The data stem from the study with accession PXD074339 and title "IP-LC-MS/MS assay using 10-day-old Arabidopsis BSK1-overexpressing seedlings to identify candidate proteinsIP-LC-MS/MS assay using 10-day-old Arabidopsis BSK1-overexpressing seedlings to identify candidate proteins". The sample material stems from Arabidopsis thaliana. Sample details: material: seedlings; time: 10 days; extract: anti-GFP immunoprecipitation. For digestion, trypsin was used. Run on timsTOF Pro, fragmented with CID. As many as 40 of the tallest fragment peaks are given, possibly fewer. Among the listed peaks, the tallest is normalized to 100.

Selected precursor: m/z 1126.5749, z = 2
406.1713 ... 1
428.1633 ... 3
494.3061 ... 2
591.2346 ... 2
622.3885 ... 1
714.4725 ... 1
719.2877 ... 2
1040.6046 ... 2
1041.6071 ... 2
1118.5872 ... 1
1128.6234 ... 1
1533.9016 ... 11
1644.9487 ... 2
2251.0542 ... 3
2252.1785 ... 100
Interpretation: C(pyrocam)GINYQPPTVVPGGDLAKVQR (confidence 35%)
Annotated peaks: 714.4725 -> y6, 1040.6046 -> y10, 1533.9016 -> y15, 428.1633 -> b4, 591.2346 -> b5 +Y, 719.2877 -> b6 +Q, 1644.9487 -> y16-NH3, 2252.1785 -> precursor, 1041.6071 -> y10+i